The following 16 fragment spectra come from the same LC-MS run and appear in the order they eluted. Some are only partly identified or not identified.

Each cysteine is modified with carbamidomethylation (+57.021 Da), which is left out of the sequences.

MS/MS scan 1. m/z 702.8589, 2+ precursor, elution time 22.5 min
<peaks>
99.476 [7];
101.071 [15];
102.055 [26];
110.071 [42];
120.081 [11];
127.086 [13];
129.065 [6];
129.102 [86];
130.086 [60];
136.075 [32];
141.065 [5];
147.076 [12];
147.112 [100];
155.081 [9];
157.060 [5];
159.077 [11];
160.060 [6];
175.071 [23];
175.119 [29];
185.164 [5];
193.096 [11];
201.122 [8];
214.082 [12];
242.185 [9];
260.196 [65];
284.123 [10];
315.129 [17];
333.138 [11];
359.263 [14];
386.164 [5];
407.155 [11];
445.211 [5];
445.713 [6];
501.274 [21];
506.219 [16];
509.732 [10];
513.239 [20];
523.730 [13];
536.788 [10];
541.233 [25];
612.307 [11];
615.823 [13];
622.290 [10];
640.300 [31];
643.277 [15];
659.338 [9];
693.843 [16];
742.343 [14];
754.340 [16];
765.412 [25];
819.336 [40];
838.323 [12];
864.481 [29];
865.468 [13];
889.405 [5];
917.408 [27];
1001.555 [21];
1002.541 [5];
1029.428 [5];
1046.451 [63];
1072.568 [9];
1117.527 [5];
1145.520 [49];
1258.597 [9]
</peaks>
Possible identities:
  SSGTAHVNYEVIK 0.99
Modified residues: none
Precursor mass error: -0.9 ppm
From protein: Uncharacterized protein (PTTT1_LOCUS39335, A0A8J9X6U3)
Species: Phaeodactylum tricornutum
Measured neutral mass: 1403.703 Da
Interpreted peaks: y1 147.112, y2 260.196, y3 359.263, y6 765.412, y7 864.481, y8^2 501.274, y9 1072.568, y9^2 536.788, y11^2 615.823, y12^2 659.338, b2 175.071, b4 333.138, b6 541.233, b7 640.300, b8 754.340, b9 917.408, b10 1046.451, b10^2 523.730, b11 1145.520, b12 1258.597, y1-H2O 129.102, y1-NH3 130.086, y2-H2O 242.185, b2-H2O 157.060, b3-H2O 214.082, b4-H2O 315.129, b5-H2O 386.164, b7-H2O 622.290, b10-NH3 1029.428, a2 147.076, a6 513.239, a7 612.307, a11 1117.527, p-H2O^2 693.843, internal GT-H2O 141.065, internal GT 159.077, internal NYE 407.155, internal VNYE 506.219, Imm-E 102.055, Imm-H 110.071, Imm-Y 136.075

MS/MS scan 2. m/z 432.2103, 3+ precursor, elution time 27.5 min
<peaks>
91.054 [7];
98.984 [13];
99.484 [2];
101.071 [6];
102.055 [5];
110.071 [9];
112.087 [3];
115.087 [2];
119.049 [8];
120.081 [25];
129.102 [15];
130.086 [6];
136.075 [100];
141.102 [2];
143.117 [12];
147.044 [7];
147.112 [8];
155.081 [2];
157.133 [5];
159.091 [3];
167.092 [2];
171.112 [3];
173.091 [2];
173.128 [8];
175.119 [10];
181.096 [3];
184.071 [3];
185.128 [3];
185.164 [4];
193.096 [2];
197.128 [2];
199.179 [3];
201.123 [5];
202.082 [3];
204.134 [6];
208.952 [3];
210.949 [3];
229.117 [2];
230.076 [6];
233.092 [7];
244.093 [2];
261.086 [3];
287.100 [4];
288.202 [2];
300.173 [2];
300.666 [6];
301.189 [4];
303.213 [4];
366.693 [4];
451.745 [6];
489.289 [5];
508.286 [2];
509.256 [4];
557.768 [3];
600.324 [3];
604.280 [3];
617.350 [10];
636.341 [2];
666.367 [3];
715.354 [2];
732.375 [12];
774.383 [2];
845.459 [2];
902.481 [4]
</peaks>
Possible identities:
  YNDGLDQWRK 0.99
Modified residues: none
Precursor mass error: -0.9 ppm
From protein: Uncharacterized protein (PHATRDRAFT_19901, B7FXQ3)
Species: Phaeodactylum tricornutum
Measured neutral mass: 1293.609 Da
Interpreted peaks: y1 147.112, y2 303.213, y3 489.289, y4 617.350, y5 732.375, y5^2 366.693, y6 845.459, y7 902.481, y7^2 451.745, y8^2 509.256, y1-H2O 129.102, y1-NH3 130.086, y4-NH3 600.324, y4-NH3^2 300.666, y5-NH3 715.354, y9-NH3^2 557.768, b2-NH3 261.086, internal GL-CO 143.117, internal GL 171.112, internal LD-CO 201.123, internal ND-CO 202.082, internal LD 229.117, internal ND 230.076, internal DQ 244.093, internal NDG 287.100, Imm-Q 101.071, Imm-R-NH3 112.087, Imm-Y 136.075, Imm-W 159.091

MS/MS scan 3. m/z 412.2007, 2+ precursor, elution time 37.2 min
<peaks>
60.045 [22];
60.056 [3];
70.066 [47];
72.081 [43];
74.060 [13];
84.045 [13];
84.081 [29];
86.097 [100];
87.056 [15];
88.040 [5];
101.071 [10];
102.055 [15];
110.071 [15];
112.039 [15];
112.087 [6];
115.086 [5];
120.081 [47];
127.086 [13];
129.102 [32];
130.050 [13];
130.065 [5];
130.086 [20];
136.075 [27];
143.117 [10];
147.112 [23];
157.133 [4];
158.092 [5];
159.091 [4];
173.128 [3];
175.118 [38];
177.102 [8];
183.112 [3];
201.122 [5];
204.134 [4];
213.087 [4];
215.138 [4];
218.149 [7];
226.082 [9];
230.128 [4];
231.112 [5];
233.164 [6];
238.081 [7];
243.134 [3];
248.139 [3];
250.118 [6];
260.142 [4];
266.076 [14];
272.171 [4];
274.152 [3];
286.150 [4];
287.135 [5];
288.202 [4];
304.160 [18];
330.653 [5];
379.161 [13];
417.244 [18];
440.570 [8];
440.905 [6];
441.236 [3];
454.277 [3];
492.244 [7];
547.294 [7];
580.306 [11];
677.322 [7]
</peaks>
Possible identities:
  ENFNTAK 0.55
Measured neutral mass: 822.387 Da
Interpreted peaks: y1 147.112, y2 218.149, y5 580.306, y1-H2O 129.102, y1-NH3 130.086, y2-NH3 201.122, y6-NH3 677.322, b2-H2O 226.082, a1 102.055, Imm-T 74.060, Imm-E-H2O 84.045, Imm-K-NH3 84.081, Imm-N 87.056, Imm-F 120.081

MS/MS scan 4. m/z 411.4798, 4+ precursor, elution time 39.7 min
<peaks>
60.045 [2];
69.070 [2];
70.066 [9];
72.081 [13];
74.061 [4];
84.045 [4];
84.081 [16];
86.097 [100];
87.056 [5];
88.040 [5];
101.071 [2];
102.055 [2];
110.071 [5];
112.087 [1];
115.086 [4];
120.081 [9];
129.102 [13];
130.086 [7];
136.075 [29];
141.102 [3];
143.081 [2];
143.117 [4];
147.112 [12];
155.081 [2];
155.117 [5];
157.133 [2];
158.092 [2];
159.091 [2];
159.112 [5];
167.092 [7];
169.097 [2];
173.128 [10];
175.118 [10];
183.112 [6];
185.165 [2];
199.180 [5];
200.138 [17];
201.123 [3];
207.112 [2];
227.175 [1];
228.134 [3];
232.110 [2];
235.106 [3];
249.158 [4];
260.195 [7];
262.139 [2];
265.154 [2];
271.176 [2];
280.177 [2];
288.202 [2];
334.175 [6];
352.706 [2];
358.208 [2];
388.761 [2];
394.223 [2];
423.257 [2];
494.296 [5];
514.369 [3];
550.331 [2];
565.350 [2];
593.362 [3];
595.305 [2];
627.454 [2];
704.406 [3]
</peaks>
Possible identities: no reliable match
Measured neutral mass: 1641.890 Da

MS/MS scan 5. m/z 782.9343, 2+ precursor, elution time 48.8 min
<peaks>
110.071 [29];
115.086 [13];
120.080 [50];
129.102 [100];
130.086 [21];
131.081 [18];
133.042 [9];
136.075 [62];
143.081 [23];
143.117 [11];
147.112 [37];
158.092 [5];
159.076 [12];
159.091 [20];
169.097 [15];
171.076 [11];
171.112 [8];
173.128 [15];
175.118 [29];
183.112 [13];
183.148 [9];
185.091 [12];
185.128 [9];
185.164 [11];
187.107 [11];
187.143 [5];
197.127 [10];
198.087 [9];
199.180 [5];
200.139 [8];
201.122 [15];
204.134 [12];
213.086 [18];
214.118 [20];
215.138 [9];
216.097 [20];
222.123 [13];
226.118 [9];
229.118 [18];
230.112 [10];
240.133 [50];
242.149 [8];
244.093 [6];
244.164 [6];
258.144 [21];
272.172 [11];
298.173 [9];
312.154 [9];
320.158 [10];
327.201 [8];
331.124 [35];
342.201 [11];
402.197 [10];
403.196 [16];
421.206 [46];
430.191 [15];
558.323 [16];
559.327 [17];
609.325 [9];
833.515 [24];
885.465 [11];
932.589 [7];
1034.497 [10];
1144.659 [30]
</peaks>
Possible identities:
  EKYPDVPTVIYIK 0.90
Modified residues: none
Precursor mass error: -0.5 ppm
From protein: uroporphyrinogen decarboxylase (PTTT1_LOCUS46383, A0A8J9SHH4)
Species: Phaeodactylum tricornutum
Measured neutral mass: 1563.854 Da
Interpreted peaks: y1 147.112, y7 833.515, y10 1144.659, b2 258.144, b3 421.206, y1-H2O 129.102, y1-NH3 130.086, b2-H2O 240.133, b3-H2O 403.196, internal VPT 298.173, internal PDV 312.154, internal PDVPTV 609.325, Imm-Y 136.075

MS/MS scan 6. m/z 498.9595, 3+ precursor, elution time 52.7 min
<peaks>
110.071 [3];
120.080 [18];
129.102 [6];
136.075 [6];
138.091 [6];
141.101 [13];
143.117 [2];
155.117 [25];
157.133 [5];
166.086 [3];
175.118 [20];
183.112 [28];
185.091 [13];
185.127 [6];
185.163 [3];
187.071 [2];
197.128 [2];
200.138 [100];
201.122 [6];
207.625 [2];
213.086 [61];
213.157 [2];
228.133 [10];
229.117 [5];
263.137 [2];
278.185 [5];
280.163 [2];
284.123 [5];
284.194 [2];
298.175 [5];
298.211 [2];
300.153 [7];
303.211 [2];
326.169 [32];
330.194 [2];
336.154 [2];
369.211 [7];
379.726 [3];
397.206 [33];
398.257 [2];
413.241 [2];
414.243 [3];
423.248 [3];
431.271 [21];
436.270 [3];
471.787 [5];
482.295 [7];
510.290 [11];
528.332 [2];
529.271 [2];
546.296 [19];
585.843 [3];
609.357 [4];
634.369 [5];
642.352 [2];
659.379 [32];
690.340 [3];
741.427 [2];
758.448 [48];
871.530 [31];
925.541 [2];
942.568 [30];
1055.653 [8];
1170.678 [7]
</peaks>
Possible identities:
  NLPDIAIVIDQKR 0.99
Modified residues: none
Precursor mass error: +0.1 ppm
From protein: Small ribosomal subunit protein uS2c (rps2, A0T0E0)
Species: Phaeodactylum tricornutum
Measured neutral mass: 1493.857 Da
Interpreted peaks: y1 175.118, y2 303.211, y3 431.271, y4 546.296, y5 659.379, y5^2 330.194, y6 758.448, y6^2 379.726, y7 871.530, y7^2 436.270, y8 942.568, y8^2 471.787, y9 1055.653, y9^2 528.332, y10 1170.678, y10^2 585.843, y11^2 634.369, y11^3 423.248, b2 228.133, y3-NH3 414.243, y3-NH3^2 207.625, y4-NH3 529.271, y5-NH3 642.352, y6-NH3 741.427, y8-NH3 925.541, a2 200.138, internal IA-CO 157.133, internal PD-CO 185.091, internal IA 185.127, internal IV-CO 185.163, internal DI-CO 201.122, internal PD 213.086, internal IV 213.157, internal DI 229.117, internal AIV 284.194, internal IAI 298.211, internal DIA 300.153, internal LPD 326.169, internal PDIA 397.206, internal PDIAI 510.290, internal PDIAIV 609.357

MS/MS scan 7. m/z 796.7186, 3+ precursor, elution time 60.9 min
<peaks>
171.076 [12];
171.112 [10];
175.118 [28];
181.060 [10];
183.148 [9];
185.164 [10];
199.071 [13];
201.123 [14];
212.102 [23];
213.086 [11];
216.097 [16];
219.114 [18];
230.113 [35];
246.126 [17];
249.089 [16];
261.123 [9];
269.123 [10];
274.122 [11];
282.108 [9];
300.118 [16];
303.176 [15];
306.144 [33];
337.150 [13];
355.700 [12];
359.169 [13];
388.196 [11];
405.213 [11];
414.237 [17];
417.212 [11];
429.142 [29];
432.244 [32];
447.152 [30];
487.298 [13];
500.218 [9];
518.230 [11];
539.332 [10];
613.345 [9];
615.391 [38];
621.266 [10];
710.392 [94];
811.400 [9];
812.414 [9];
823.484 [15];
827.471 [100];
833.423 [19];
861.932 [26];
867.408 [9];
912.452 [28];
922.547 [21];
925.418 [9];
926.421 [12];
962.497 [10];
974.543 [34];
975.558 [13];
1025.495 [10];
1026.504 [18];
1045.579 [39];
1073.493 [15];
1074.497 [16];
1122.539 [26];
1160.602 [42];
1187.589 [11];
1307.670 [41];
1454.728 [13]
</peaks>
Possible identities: no confident match
Measured neutral mass: 2387.134 Da

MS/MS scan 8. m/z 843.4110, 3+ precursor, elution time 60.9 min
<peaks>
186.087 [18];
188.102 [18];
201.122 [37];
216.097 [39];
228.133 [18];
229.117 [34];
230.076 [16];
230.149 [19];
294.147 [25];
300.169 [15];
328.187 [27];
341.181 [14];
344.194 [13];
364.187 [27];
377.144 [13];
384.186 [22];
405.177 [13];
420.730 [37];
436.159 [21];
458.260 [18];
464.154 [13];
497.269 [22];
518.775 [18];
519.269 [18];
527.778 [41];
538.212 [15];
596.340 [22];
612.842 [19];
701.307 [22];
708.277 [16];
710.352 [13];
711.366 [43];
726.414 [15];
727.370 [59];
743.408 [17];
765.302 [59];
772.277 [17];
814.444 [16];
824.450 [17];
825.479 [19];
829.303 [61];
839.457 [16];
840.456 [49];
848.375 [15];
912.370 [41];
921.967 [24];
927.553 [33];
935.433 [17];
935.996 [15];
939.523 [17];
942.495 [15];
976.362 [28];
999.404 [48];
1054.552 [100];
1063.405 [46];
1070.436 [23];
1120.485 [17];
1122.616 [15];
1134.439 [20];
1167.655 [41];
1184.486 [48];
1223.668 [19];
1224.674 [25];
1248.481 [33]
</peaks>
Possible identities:
  NTKPSAQLVDLINASFGSM(ox)DEM(ox)K 0.90
Modified residues: oxidation on M19 and oxidation on M22
Precursor mass error: +7.0 ppm
From protein: Superoxide dismutase (PTTT1_LOCUS13902, A0A8J9S3M0)
Species: Phaeodactylum tricornutum
Measured neutral mass: 2527.211 Da
Interpreted peaks: y2 294.147, y4 538.212, y6 772.277, y7 829.303, y8 976.362, y9 1063.405, y10 1134.439, y11 1248.481, b2 216.097, b3 344.194, b7 727.370, b7^2 364.187, b8 840.456, b8^2 420.730, b9 939.523, b10 1054.552, b10^2 527.778, y2-CH4SO 230.149, y3-H2O 405.177, y7-CH4SO 765.302, y8-CH4SO 912.370, y9-CH4SO 999.404, y10-CH4SO 1070.436, y11-CH4SO 1184.486, b7-NH3 710.352, b10-H2O^2 518.775, b10-NH3^2 519.269, a2 188.102, internal NA 186.087, internal DL-CO 201.122, internal IN 228.133, internal DL 229.117, internal LVD 328.187, internal PSAQ 384.186, internal PSAQL 497.269, internal PSAQLV 596.340

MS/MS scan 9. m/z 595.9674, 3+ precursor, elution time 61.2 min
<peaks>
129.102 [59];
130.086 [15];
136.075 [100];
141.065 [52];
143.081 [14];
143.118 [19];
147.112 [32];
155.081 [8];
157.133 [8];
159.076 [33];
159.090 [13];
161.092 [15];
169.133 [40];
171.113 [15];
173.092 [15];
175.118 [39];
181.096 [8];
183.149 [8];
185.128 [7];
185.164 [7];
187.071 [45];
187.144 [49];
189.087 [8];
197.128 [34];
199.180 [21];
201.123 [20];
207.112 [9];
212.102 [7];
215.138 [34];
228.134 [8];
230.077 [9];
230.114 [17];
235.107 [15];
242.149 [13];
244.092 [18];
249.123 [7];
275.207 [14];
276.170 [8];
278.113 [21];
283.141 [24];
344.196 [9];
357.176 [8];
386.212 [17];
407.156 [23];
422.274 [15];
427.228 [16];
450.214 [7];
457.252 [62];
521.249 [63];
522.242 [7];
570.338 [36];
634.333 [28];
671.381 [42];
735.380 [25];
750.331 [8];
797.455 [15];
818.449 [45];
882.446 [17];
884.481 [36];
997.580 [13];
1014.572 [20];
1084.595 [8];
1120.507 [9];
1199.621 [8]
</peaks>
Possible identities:
  STYNEIPVFTIAQM(ox)R 0.99
Modified residues: oxidation on M14
Precursor mass error: +2.0 ppm
From protein: Uncharacterized protein (PHATR_54197, B5Y5F3)
Species: Phaeodactylum tricornutum
Measured neutral mass: 1784.880 Da
Interpreted peaks: y1 175.118, y3 450.214, y4 521.249, y5 634.333, y6 735.380, y7 882.446, b2 189.087, y3-CH4SO 386.212, y4-CH4SO 457.252, y5-CH4SO 570.338, y6-CH4SO 671.381, y7-CH4SO 818.449, y9-CH4SO 1014.572, a2 161.092, internal PVF 344.196, internal NEI 357.176, internal YNE 407.156, Imm-Y 136.075

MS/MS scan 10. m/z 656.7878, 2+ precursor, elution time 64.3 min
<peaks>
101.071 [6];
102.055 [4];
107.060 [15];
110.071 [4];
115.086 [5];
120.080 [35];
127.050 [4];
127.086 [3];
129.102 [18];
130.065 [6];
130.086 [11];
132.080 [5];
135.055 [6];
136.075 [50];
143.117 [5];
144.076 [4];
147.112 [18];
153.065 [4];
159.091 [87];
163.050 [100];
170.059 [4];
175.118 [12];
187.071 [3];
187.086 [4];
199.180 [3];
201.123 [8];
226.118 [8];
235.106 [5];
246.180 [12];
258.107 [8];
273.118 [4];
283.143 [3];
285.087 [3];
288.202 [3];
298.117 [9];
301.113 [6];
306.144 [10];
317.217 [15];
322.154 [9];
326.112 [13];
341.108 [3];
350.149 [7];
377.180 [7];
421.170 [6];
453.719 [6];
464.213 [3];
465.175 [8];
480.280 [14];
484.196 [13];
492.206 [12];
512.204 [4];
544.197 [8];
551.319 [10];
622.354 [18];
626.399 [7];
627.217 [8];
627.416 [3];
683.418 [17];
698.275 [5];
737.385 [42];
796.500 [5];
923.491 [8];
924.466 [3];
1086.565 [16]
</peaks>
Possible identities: unidentified
Measured neutral mass: 1311.561 Da

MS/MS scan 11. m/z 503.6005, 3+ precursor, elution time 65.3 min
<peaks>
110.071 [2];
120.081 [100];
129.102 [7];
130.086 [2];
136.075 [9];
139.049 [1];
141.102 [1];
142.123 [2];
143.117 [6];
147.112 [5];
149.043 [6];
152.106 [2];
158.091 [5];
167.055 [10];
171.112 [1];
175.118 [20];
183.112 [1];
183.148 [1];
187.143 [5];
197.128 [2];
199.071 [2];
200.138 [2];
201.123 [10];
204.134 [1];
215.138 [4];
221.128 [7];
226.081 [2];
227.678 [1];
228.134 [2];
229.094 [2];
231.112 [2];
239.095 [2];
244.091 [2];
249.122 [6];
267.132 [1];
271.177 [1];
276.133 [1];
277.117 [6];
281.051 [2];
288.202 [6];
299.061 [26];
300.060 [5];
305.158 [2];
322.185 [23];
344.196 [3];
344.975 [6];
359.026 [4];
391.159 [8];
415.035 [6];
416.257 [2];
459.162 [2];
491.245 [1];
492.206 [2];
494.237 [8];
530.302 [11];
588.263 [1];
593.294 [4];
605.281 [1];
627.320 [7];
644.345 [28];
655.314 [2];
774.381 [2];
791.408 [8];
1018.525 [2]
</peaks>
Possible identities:
  LTFENLFNNQIR 0.99
Modified residues: none
Precursor mass error: +0.9 ppm
From protein: E1 ubiquitin-activating enzyme (hUba1, B7G3Z1)
Species: Phaeodactylum tricornutum
Measured neutral mass: 1507.780 Da
Interpreted peaks: y1 175.118, y2 288.202, y3 416.257, y4 530.302, y5 644.345, y6 791.408, y8 1018.525, b2 215.138, b4 491.245, b5 605.281, y1-NH3 158.091, y2-NH3 271.177, y5-NH3 627.320, y6-NH3 774.381, b2-H2O 197.128, b3-H2O 344.196, b5-NH3 588.263, a2 187.143, internal NL-CO 200.138, internal TF-CO 221.128, internal EN-H2O 226.081, internal NL 228.134, internal TF-H2O 231.112, internal EN 244.091, internal TF 249.122, internal FE 277.117, internal FEN 391.159, internal TFEN 492.206, Imm-F 120.081

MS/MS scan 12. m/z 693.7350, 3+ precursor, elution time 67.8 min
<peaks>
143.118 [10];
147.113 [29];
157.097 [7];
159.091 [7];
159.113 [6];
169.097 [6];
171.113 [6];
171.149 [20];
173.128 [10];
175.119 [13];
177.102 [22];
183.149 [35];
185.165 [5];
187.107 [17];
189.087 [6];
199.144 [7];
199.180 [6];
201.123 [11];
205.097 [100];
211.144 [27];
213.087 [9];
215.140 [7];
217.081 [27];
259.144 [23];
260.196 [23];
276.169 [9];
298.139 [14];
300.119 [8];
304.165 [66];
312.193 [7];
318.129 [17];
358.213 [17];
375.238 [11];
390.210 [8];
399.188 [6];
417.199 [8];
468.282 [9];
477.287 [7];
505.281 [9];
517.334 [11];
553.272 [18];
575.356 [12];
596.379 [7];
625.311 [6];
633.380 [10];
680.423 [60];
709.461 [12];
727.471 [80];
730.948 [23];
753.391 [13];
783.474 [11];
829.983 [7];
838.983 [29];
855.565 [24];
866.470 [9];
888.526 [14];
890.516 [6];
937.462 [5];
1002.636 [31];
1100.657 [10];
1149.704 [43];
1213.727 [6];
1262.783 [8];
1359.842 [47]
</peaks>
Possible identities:
  FGVVSETPIFFKPIGTVIK 0.99
Modified residues: none
Precursor mass error: +0.8 ppm
From protein: Protein fucoxanthin chlorophyll a/c protein (Lhcr6, B7G4U8)
Species: Phaeodactylum tricornutum
Measured neutral mass: 2078.183 Da
Interpreted peaks: y1 147.113, y2 260.196, y5 517.334, y7 727.471, y8 855.565, y9 1002.636, y10 1149.704, y10^2 575.356, y11 1262.783, y12 1359.842, y12^2 680.423, y13^2 730.948, y15^2 838.983, y16^2 888.526, b2 205.097, b3 304.165, y7-H2O 709.461, y15-H2O^2 829.983, a2 177.102, a3 276.169, internal IG-CO 143.118, internal GV 157.097, internal VS-CO 159.113, internal VS-H2O 169.097, internal IG 171.113, internal VV-CO 171.149, internal TV-CO 173.128, internal PI-CO 183.149, internal VS 187.107, internal SE-CO 189.087, internal VV 199.144, internal TV 201.123, internal PI 211.144, internal SE 217.081, internal SET-H2O 300.119, internal TPI 312.193, internal SET 318.129, internal PIF 358.213, internal VSET 417.199, internal PIGTV 468.282, internal PIFF 505.281, internal PIFFK 633.380

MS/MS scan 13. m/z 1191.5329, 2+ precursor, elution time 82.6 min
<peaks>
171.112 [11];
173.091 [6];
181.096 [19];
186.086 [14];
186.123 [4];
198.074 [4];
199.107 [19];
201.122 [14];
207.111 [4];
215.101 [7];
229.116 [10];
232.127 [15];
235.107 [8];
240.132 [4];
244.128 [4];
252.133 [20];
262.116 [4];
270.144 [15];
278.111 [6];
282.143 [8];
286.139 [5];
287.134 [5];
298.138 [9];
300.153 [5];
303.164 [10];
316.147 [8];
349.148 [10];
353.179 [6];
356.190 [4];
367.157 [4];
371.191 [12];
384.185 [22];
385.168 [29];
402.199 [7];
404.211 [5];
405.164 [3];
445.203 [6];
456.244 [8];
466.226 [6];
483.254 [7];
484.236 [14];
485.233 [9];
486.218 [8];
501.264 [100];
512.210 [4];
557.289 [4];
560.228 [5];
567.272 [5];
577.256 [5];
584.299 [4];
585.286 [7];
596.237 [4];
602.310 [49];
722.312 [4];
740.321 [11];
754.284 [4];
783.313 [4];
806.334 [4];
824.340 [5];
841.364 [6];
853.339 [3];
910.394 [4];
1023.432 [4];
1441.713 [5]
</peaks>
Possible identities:
  DISFNYTSTDTSDFSVTPTANV 0.90
Modified residues: none
Precursor mass error: -1.4 ppm
From protein: Ribulose bisphosphate carboxylase large chain (rbcL, Q9TK52)
Species: Phaeodactylum tricornutum
Measured neutral mass: 2381.051 Da
Interpreted peaks: y2 232.127, y3 303.164, y4 404.211, y5 501.264, y6 602.310, b2 229.116, b3 316.147, b5 577.256, b6 740.321, b7 841.364, y2-NH3 215.101, y3-NH3 286.139, y5-H2O 483.254, y5-NH3 484.236, y6-H2O 584.299, y6-NH3 585.286, b3-H2O 298.138, b4-H2O 445.203, b5-NH3 560.228, b6-H2O 722.312, b7-NH3 824.340, b8-H2O 910.394, a2 201.122, internal TP-CO 171.112, internal TA 173.091, internal TP-H2O 181.096, internal AN 186.086, internal TP 199.107, internal SF-CO 207.111, internal SF 235.107, internal PTA-H2O 252.133, internal FN 262.116, internal PTA 270.144, internal NY 278.111, internal TPT-H2O 282.143, internal TAN 287.134, internal TPT 300.153, internal SFN 349.148, internal TPTA 371.191, internal PTAN 384.185, internal SFNY 512.210

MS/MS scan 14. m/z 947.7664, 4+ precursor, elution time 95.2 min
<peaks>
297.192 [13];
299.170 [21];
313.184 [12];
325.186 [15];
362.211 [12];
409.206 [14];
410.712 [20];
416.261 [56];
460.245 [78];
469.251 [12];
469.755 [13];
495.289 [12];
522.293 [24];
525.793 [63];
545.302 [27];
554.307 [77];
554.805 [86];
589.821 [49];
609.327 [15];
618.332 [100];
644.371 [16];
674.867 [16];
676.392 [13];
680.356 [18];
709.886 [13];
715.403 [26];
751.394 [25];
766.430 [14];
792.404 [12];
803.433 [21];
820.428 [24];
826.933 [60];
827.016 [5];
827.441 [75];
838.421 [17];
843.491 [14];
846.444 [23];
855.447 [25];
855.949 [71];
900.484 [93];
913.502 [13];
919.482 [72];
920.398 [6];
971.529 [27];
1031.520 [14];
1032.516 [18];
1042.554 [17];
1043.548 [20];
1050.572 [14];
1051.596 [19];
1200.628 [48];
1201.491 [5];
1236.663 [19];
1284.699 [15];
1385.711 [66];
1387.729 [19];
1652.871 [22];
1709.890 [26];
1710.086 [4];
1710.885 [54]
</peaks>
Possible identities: none found
Measured neutral mass: 3787.036 Da

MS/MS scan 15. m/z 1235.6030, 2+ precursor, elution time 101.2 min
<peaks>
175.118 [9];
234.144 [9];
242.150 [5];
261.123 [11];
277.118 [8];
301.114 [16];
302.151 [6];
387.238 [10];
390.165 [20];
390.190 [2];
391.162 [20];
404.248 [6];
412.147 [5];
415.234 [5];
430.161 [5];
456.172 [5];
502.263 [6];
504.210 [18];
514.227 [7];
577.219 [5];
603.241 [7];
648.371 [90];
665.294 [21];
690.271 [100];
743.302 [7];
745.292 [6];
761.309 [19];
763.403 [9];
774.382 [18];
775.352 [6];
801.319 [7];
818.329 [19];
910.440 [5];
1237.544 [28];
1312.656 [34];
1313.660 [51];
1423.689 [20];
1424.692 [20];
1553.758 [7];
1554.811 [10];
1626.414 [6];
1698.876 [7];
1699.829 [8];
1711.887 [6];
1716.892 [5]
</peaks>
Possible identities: no reliable match
Measured neutral mass: 2469.191 Da

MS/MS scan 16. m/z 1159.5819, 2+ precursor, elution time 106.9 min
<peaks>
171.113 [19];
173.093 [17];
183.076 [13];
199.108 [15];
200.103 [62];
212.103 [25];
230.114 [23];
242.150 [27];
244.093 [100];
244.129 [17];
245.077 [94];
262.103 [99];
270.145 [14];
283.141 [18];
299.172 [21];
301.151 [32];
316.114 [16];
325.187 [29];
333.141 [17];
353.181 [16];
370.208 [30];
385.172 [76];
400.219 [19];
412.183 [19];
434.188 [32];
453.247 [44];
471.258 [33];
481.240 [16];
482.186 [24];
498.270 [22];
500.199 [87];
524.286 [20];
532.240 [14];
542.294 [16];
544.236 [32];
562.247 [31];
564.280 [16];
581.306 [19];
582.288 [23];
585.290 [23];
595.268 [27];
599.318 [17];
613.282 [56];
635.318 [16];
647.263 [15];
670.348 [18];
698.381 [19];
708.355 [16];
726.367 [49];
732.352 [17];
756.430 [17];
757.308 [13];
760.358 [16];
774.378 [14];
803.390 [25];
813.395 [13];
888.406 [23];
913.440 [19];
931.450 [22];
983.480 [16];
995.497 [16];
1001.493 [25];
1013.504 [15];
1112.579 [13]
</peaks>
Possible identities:
  GAFPTADDLISSLVQAGLQTAQD 0.90
Modified residues: none
Precursor mass error: +2.4 ppm
From protein: Uncharacterized protein (PHATRDRAFT_48310, B7G6P7)
Species: Phaeodactylum tricornutum
Measured neutral mass: 2317.149 Da
Interpreted peaks: y2 262.103, y3 333.141, y4 434.188, y5 562.247, y7 732.352, y8 803.390, y9 931.450, b9 888.406, b10 1001.493, y2-H2O 244.093, y2-NH3 245.077, y3-NH3 316.114, y5-H2O 544.236, y9-H2O 913.440, b10-H2O 983.480, internal AGL 242.150, internal PTA 270.145, internal QTA-H2O 283.141, internal VQA 299.172, internal QTA 301.151, internal QAGL 370.208, internal PTAD 385.172, internal GLQT 400.219, internal PTADD 500.199, internal PTADDL 613.282

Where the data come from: The sample originates from Phaeodactylum tricornutum. Experimental condition: material: cells. Digested with trypsin. Instrument | Q Exactive Plus.